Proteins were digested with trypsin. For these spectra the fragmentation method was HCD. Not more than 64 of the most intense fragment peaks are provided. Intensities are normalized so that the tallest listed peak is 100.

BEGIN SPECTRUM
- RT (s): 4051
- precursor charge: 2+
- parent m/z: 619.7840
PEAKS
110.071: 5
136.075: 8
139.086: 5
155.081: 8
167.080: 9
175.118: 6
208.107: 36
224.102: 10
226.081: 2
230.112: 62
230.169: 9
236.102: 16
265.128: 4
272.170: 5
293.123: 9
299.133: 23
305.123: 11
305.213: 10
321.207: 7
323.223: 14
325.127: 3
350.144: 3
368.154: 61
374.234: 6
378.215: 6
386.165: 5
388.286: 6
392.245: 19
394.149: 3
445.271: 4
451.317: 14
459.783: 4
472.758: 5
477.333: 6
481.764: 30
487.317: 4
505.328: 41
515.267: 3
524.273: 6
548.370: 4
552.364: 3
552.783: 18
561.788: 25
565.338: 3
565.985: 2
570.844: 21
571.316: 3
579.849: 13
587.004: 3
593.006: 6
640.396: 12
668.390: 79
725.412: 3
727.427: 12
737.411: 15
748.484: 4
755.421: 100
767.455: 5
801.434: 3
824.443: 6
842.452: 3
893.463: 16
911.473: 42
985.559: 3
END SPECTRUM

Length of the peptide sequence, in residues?
The peptide has 9 residues.

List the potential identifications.
(+304.21)-SLYSSS(+79.97)PGG (confidence 0.99)

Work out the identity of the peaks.
imm. Y 136.075; internal PG 155.081; y3 230.112; y4-98 299.133; tag ion 305.213; y5-98 386.165; b1 392.245; a2 477.333; b2-18 487.317; b2 505.328; a3 640.396; b3 668.390; a4 727.427; b4-18 737.411; b4 755.421; b5-18 824.443; b5 842.452; b6-98 911.473

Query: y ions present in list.
y3.

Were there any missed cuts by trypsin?
No missed sites.